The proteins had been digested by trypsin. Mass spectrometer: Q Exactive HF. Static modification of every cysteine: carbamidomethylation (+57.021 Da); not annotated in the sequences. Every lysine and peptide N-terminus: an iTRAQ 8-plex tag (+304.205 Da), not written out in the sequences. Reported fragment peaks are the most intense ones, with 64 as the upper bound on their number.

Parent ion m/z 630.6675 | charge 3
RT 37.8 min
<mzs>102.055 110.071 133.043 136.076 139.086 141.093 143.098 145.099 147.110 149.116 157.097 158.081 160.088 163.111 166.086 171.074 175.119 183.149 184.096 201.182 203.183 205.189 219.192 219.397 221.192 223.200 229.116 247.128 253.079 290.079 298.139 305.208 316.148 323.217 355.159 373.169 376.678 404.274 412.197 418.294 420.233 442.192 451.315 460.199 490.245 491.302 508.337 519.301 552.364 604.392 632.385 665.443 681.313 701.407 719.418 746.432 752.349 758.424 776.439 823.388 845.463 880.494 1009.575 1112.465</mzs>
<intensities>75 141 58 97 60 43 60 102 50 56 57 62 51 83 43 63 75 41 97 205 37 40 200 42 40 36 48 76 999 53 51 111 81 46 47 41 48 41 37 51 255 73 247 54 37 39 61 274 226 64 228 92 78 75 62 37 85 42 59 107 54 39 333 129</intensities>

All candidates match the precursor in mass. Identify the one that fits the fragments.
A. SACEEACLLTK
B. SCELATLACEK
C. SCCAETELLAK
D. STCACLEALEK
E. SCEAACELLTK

Result: E, SCEAACELLTK. Tally of matched b and y ions: 5 for A, 2 for B, 1 for C, 1 for D and 7 for E.

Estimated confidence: very high
Annotation: Imm-E at 102.055; Imm-C(cam) at 133.043; intact tag at 305.208; y(1) at 451.315; y(2) at 552.364; y(3) at 665.443; b(3) at 681.313; b(4) at 752.349; b(5) at 823.388; b(7) at 1112.465